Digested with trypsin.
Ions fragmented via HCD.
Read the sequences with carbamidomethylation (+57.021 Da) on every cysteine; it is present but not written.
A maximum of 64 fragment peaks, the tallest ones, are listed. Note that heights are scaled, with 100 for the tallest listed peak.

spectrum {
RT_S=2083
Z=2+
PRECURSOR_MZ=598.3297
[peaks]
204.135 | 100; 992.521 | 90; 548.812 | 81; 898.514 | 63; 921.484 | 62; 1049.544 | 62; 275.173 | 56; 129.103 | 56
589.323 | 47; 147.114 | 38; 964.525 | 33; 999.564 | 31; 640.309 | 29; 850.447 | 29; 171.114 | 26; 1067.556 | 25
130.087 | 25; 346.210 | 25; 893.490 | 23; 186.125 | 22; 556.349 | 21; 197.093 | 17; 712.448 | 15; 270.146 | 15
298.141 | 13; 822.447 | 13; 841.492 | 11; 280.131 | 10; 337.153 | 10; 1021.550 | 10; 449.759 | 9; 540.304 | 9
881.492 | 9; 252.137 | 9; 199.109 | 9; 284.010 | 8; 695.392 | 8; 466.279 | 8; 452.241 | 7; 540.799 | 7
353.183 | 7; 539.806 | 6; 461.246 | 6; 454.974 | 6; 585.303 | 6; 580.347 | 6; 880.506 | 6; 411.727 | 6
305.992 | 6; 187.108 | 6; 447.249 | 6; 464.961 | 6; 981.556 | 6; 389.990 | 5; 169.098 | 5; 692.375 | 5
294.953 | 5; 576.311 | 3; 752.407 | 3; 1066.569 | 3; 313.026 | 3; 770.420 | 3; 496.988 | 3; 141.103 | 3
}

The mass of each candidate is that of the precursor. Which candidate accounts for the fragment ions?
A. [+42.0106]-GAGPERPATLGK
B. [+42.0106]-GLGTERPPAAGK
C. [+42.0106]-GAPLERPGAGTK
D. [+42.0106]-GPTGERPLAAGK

[+42.0106]-GPTGERPLAAGK, labeled D. Match counts for b and y ions: 5 for A, 12 for B, 3 for C and 19 for D.

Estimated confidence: 0.99
Interpreted peaks: {"129.103": "y1-H2O", "130.087": "y1-NH3", "147.114": "y1", "169.098": "a2", "171.114": "internal PT-CO", "186.125": "y2-H2O", "187.108": "y2-NH3", "197.093": "b2", "199.109": "internal PT", "204.135": "y2", "270.146": "a3", "275.173": "y3", "280.131": "b3-H2O", "298.141": "b3", "337.153": "b4-H2O", "346.210": "y4", "449.759": "y9^2+", "452.241": "b9-H2O^2+", "461.246": "b9^2+", "539.806": "y11-H2O^2+", "540.304": "y11-NH3^2+", "548.812": "y11^2+", "556.349": "y6", "589.323": "prec-H2O^2+", "640.309": "b6", "712.448": "y7", "822.447": "a8", "841.492": "y8", "850.447": "b8", "880.506": "y9-H2O", "881.492": "y9-NH3", "893.490": "a9", "898.514": "y9", "921.484": "b9", "964.525": "a10", "981.556": "y10-H2O", "992.521": "b10", "999.564": "y10", "1021.550": "a11", "1049.544": "b11"}